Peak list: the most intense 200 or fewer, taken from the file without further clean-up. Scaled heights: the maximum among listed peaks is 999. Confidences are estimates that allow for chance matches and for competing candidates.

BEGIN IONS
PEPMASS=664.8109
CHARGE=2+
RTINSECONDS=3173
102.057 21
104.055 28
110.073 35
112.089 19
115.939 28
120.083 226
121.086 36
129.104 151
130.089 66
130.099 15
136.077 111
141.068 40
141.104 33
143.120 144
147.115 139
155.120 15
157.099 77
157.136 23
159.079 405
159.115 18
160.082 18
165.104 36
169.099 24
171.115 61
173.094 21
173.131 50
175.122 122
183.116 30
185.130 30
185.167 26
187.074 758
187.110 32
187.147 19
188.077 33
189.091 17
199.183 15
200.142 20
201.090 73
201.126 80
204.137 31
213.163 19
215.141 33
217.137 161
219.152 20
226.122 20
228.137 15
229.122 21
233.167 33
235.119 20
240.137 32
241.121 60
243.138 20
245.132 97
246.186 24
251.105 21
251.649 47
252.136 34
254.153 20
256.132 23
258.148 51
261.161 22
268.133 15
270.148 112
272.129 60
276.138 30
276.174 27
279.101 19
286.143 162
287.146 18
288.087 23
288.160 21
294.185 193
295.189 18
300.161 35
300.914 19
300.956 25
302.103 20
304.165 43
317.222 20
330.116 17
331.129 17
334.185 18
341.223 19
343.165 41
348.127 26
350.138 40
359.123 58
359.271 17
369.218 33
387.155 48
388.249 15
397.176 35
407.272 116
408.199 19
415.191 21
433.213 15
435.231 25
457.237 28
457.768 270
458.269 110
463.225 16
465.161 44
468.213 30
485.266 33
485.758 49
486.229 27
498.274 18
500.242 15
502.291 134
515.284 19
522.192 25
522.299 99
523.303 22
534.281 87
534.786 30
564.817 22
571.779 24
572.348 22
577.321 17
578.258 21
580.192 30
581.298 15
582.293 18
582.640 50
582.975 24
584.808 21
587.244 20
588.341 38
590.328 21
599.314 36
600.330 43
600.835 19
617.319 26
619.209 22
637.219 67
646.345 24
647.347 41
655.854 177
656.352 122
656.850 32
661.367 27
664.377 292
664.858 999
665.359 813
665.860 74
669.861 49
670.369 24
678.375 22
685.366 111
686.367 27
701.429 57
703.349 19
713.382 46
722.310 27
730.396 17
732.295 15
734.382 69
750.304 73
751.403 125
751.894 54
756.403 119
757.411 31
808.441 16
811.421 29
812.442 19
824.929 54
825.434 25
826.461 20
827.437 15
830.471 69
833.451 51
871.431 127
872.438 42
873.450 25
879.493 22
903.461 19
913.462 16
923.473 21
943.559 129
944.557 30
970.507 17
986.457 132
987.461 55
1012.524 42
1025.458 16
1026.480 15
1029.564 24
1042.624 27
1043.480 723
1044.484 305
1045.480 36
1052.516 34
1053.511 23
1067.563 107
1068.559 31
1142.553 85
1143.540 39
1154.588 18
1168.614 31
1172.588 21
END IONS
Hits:
  DAVGDDAYDIFK, probability 0.99
Modified residues: none
Theoretical neutral mass: 1327.5932 Da
Precursor error: +10.6 ppm
Share of listed intensity explained: 41%
Cleavages seen: 10 of 11
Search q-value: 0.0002
Protein match: Lysine--tRNA ligase (lysS, A0AAW9K339)
Residues: 99-110
Protein's organism: Carnobacterium maltaromaticum
Stretches of unproven order: D1-A2
Fragment annotation:
120.08,F immonium
121.09,F immonium isotope
129.10,y1-H2O
130.09,y1-NH3
136.08,Y immonium
143.12,int(AV-CO)
147.12,y1
157.10,int(VG)
159.08,a2
160.08,a2 isotope
171.12,int(AV)
187.07,b2
188.08,b2 isotope
201.13,int(DI-CO)
228.14,int(AVG)
229.12,int(DI)
233.17,int(IF-CO)
251.11,int(YD-CO)
258.15,a3
261.16,int(IF)
268.13,b3-H2O
272.13,int(VGD)
276.17,y2-H2O
279.10,int(YD)
286.14,b3
287.15,b3 isotope
288.09,int(GDD)
294.19,y2
295.19,y2 isotope
302.10,int(DDA)
343.17,b4
350.14,int(DAY)
359.12,int(GDDA)
387.16,int(VGDD)
407.27,y3
463.23,int(AYDI)
522.30,y4
523.30,y4 isotope
571.78,y10²⁺
685.37,y5
686.37,y5 isotope
756.40,y6
757.41,y6 isotope
871.43,y7
872.44,y7 isotope
986.46,y8
987.46,y8 isotope
1043.48,y9
1044.48,y9 isotope
1045.48,y9 2nd isotope
1142.55,y10

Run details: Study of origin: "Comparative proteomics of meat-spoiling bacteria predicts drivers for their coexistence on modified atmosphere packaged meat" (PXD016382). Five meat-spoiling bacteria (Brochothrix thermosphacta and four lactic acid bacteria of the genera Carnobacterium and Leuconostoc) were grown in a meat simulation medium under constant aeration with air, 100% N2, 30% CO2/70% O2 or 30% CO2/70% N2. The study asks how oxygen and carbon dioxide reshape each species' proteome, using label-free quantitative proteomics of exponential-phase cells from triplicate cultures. Experimental condition: material: bacterial cells; medium: meat simulation medium; time: exponential growth phase. Cleavage enzyme: trypsin. Which instrument and fragmentation? Q Exactive HF-X and HCD.